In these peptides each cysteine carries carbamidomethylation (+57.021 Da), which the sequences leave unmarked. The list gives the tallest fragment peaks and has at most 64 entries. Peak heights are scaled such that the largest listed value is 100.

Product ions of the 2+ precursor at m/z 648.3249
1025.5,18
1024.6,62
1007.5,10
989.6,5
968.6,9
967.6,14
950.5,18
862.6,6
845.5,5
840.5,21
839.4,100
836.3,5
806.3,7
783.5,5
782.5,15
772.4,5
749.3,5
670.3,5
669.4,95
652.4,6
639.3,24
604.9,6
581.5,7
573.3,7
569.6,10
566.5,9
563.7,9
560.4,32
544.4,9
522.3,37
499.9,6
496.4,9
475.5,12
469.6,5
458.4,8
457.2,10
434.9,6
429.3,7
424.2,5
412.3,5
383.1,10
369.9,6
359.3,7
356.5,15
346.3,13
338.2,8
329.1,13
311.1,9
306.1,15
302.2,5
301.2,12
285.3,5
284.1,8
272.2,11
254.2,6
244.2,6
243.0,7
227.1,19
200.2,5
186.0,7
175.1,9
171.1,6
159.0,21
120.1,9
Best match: TGLGQGLFSEMR (high, 99%)
Mods: none | Calculated monoisotopic mass: 1294.6340 Da | Precursor mass error: +1.0 ppm | Intensity explained: 72% | Cleavages seen: 9 of 11 | From protein: 3-isopropylmalate dehydratase small subunit (leuD, A9VZG4) | Protein's organism: Methylorubrum extorquens | Order not shown by the fragments: T1-G2, S9-E10
Fragment ions:
1025.5,18 [y(9) M+1]
1024.6,62 [y(9)]
1007.5,10 [y(9)-NH3]
989.6,5 [none]
968.6,9 [y(8) M+1]
967.6,14 [y(8)]
950.5,18 [y(8)-NH3]
862.6,6 [none]
845.5,5 [none]
840.5,21 [y(7) M+1]
839.4,100 [y(7)]
836.3,5 [none]
806.3,7 [none]
783.5,5 [y(6) M+1]
782.5,15 [y(6)]
772.4,5 [none]
749.3,5 [none]
670.3,5 [y(5) M+1]
669.4,95 [y(5)]
652.4,6 [y(5)-NH3]
639.3,24 [precursor-H2O++]
604.9,6 [none]
581.5,7 [none]
573.3,7 [none]
569.6,10 [y(10)++]
566.5,9 [none]
563.7,9 [none]
560.4,32 [y(10)-H2O++]
544.4,9 [none]
522.3,37 [y(4)]
499.9,6 [none]
496.4,9 [b(6)-H2O]
475.5,12 [y(8)-H2O++]
469.6,5 [none]
458.4,8 [none]
457.2,10 [b(5)]
434.9,6 [none]
429.3,7 [a(5)]
424.2,5 [none]
412.3,5 [none]
383.1,10 [none]
369.9,6 [none]
359.3,7 [none]
356.5,15 [none]
346.3,13 [none]
338.2,8 [none]
329.1,13 [b(4)]
311.1,9 [b(4)-H2O]
306.1,15 [y(2)]
302.2,5 [none]
301.2,12 [a(4)]
285.3,5 [none]
284.1,8 [none]
272.2,11 [b(3)]
254.2,6 [b(3)-H2O]
244.2,6 [a(3)]
243.0,7 [none]
227.1,19 [none]
200.2,5 [none]
186.0,7 [none]
175.1,9 [y(1)]
171.1,6 [none]
159.0,21 [b(2)]
120.1,9 [imm(F)]

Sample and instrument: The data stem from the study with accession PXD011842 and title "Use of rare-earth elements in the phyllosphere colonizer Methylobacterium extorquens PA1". Organism: Methylorubrum extorquens PA1. Recorded for this sample: strain: PA1; material: bacterial cells. For digestion, trypsin was used. Fragmentation was carried out by HCD, with Orbitrap Fusion as the instrument. Fragment tolerance: 0.5 m/z.